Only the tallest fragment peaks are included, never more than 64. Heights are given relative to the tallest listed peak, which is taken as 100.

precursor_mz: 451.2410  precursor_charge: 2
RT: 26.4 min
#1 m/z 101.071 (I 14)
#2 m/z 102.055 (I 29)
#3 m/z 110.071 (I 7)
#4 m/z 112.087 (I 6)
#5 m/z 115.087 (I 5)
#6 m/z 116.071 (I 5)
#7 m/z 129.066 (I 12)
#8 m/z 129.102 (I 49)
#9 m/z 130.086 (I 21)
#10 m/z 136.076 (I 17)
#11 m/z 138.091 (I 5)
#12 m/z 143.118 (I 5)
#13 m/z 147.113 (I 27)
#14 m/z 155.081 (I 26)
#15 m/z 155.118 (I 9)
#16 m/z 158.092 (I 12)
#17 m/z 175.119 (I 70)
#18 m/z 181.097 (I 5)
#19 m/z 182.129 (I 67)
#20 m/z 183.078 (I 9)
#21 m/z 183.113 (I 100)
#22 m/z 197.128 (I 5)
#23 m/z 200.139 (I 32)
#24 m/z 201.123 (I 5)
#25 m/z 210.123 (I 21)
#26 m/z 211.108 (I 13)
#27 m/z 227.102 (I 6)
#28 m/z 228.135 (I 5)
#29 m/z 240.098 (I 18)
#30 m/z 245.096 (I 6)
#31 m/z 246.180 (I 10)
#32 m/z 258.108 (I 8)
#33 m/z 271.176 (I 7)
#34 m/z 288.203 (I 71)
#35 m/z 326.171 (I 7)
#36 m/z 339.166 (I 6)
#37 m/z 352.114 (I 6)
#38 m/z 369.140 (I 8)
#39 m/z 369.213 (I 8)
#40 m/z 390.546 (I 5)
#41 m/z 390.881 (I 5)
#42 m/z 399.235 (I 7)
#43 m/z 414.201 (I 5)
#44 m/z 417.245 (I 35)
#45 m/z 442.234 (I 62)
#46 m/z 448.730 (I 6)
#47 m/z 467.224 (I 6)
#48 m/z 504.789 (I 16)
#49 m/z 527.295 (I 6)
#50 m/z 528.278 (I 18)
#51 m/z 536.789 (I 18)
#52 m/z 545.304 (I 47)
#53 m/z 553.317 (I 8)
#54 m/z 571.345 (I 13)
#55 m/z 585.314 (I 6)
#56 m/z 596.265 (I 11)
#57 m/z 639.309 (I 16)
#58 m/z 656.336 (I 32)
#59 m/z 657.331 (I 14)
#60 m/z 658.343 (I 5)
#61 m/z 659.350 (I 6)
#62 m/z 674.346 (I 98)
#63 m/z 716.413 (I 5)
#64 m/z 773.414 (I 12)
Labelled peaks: 175.119 is y1, 288.203 is y2, 417.245 is y3, 545.304 is y4, 674.346 is y5, 773.414 is y6, 228.135 is b2, 158.092 is y1-17, 271.176 is y2-17, 399.235 is y3-18, 527.295 is y4-18, 528.278 is y4-17, 656.336 is y5-18, 210.123 is b2-18, 211.108 is b2-17, 339.166 is b3-18, 467.224 is b4-18, 596.265 is b5-18, 101.071 is a1, 200.139 is a2, 442.234 is parent-18(2+), 240.098 is int EQ-18, 258.108 is int EQ, 102.055 is imm(E), 112.087 is imm(R-17)
Possible identities:
  QVEQELR | firm, 99%
Precursor error: +1.1 ppm
Share of listed intensity explained: 54%
Cleavages seen: 6 of 6
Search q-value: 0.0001
Observed mass: 900.467 Da

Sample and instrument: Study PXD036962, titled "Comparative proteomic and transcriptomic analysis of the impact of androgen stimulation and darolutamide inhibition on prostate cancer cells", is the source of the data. Sample source (organism): Homo sapiens. Sample conditions: strain: VCaP; material: prostate cancer cell line. The enzyme used for digestion was trypsin. The measurements used Q Exactive Plus as the mass spectrometer and HCD for fragmentation.